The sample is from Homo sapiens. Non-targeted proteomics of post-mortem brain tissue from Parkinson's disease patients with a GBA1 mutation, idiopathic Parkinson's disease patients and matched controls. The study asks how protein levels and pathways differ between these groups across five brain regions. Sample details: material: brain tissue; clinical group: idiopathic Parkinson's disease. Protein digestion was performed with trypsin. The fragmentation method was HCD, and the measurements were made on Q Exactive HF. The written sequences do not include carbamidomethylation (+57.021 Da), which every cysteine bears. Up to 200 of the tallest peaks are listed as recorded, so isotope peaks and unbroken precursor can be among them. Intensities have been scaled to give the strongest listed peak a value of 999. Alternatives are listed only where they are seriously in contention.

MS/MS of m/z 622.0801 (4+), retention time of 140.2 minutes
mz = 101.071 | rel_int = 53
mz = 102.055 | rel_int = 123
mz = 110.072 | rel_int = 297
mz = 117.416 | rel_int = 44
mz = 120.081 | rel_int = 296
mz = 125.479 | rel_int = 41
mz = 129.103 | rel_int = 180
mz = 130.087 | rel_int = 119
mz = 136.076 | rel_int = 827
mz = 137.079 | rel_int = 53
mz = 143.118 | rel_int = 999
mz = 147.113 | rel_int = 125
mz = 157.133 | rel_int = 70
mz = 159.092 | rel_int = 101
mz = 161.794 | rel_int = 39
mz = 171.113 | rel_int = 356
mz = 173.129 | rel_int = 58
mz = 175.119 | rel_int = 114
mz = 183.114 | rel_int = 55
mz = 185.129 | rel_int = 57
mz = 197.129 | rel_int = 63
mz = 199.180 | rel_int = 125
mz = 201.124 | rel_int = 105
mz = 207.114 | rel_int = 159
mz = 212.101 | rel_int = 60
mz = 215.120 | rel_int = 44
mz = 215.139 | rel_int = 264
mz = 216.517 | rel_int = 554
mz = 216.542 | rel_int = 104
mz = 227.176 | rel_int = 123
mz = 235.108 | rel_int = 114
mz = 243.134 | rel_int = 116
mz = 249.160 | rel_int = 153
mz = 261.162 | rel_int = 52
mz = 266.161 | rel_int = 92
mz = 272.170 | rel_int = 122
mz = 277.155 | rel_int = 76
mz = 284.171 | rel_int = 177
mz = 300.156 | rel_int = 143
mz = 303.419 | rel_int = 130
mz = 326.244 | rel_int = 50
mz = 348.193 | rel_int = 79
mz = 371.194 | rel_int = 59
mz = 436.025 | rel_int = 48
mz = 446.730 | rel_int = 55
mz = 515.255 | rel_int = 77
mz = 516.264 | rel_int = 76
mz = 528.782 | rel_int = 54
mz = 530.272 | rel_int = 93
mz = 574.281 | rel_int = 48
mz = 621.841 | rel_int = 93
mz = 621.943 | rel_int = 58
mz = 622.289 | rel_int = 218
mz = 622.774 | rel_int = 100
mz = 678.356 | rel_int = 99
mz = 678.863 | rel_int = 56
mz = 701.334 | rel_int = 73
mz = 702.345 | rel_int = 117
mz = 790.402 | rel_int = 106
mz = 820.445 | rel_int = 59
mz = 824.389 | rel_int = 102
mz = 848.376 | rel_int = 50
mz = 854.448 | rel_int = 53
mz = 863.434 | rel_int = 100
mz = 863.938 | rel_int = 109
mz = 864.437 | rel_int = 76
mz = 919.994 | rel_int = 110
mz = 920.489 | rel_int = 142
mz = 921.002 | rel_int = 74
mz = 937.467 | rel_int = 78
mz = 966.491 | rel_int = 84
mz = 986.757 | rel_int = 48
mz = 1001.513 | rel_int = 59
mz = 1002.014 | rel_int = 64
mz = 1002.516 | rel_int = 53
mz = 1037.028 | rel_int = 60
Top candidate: GIELAYLEQLHGQHEAWLIHK (90%)
PTMs: none
Formula: C115H173N31O31
Theoretical neutral mass: 2484.2914 Da
Mass error: -0.0 ppm
Share of listed intensity explained: 63%
Cleavages seen: 9 of 20
Source protein: Deoxyguanosine kinase, mitochondrial (DGUOK, Q16854)
Precursor neutral mass: 2484.291 Da
Stretches of unproven order: G1-I2, E8-L10, H11-I19
Peak identities: 147.113 -> y1, 284.171 -> y2, 678.356 -> y11++, 863.434 -> y14++, 919.994 -> y15++, 1001.513 -> y16++, 1037.028 -> y17++, 171.113 -> b2, 300.156 -> b3, 129.103 -> y1-H2O, 130.087 -> y1-NH3, 266.161 -> y2-H2O, 790.402 -> y13-NH3++, 854.448 -> y14-H2O++, 143.118 -> a2, 157.133 -> internal LA-CO, 185.129 -> internal LA, 199.180 -> internal LI-CO, 207.114 -> internal AY-CO, 215.139 -> internal IE-CO, 227.176 -> internal LI, 235.108 -> internal AY, 243.134 -> internal IE, 249.160 -> internal YL-CO, 277.155 -> internal YL, 348.193 -> internal LAY, 371.194 -> internal LEQ, 101.071 -> immonium Q, 102.055 -> immonium E, 110.072 -> immonium H, 136.076 -> immonium Y, 159.092 -> immonium W, 137.079 -> immonium Y M+1, 678.863 -> y11++ M+1, 863.938 -> y14++ M+1, 864.437 -> y14++ M+2, 920.489 -> y15++ M+1, 1002.014 -> y16++ M+1, 1002.516 -> y16++ M+2